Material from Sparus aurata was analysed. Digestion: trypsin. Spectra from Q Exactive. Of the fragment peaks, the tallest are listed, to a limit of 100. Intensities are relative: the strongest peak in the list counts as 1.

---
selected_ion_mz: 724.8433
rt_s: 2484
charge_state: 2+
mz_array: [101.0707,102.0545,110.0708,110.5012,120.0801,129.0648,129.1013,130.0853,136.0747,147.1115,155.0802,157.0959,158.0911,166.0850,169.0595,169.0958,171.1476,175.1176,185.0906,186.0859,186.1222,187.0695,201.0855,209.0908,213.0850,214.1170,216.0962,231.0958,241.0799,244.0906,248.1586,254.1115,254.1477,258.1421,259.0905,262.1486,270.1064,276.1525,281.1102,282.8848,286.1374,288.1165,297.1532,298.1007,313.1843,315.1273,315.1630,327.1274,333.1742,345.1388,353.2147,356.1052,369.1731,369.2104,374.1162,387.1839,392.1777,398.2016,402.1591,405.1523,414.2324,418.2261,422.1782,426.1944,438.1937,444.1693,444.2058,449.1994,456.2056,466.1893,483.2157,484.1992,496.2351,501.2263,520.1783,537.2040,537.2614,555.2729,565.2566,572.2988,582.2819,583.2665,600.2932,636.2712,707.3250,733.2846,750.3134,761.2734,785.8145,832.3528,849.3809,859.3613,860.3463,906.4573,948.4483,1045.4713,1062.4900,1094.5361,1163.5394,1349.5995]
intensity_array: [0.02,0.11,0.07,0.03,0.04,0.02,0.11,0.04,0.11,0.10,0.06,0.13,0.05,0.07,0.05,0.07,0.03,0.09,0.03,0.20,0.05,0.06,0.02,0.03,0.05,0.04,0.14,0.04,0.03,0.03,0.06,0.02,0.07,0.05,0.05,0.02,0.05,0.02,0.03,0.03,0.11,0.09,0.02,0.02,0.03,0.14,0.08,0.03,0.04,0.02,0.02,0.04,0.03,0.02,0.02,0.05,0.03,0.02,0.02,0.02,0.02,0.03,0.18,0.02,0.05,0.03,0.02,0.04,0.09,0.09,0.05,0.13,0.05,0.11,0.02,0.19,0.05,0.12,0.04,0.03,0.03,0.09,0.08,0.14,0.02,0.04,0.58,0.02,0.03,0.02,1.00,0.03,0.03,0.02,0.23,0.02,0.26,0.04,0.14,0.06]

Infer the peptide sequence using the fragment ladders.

With m/z 724.8433 and charge 2+, the precursor has a neutral mass of 1447.672 Da.

y series read C-terminus first; origin at water plus a proton (19.018):
y1 175.1176: +156.0998 = R
y2 262.1486: +87.0310 = S
y3 422.1782: +160.0296 = C(+57.02)
y4 537.2040: +115.0258 = D
y5 636.2712: +99.0672 = V
y6 750.3134: +114.0422 = N
y7 849.3809: +99.0675 = V
y8 948.4483: +99.0674 = V
y9 1062.4900: +114.0417 = N
y10 1163.5394: +101.0494 = T
y(n) 1349.5995: +186.0601 = a gap (could be W, or A + D, or E + G, in either order)
From: last y ion; to: whole peptide (MH+); difference: 99.08 = V

b series, N-terminal residue first, counted from a proton (1.007):
b(n) 157.0959: +156.0886 = a gap (could be R, or G + V, in either order)
b(n) 286.1374: +129.0415 = E
b(n) 387.1839: +101.0465 = T
b(n) 501.2263: +114.0424 = N
b(n) 600.2932: +99.0669 = V

The complement of y 1349.5995 lies 57.01 from b 157.0959: G

The assignment is VGETNVVNVDC[+57.0215]SR, and calculation gives its mass as 1447.673 Da.

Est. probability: 99%
Peak assignments: imm(E) (102.0545), a2 (129.1013), b2 (157.0959), y1-NH3 (158.0911), int(GE-H2O) (169.0595), y1 (175.1176), int(NV-CO) (186.1222), int(GE) (187.0695), int(ET-H2O) (213.0850), int(NV) (214.1170), int(TN) (216.0962), int(ET) (231.0958), a3 (258.1421), y2 (262.1486), int(GET-H2O) (270.1064), b3 (286.1374), int(GET) (288.1165), int(TNV-H2O) (297.1532), int(NVV) (313.1843), int(TNV) (315.1630), int(ETN-H2O) (327.1274), int(ETN) (345.1388), b4-H2O (369.1731), b4 (387.1839), int(GETN) (402.1591), y3-NH3 (405.1523), int(TNVV) (414.2324), y3 (422.1782), int(ETNV) (444.2058), b5-H2O (483.2157), b5-NH3 (484.1992), b5 (501.2263), y4-NH3 (520.1783), y4 (537.2040), a6 (572.2988), b6-NH3 (583.2665), b6 (600.2932), y5 (636.2712), y6-NH3 (733.2846), y6 (750.3134), y7-NH3 (832.3528), y7 (849.3809), y8 (948.4483), y9-NH3 (1045.4713), y9 (1062.4900), y10 (1163.5394), y12 (1349.5995)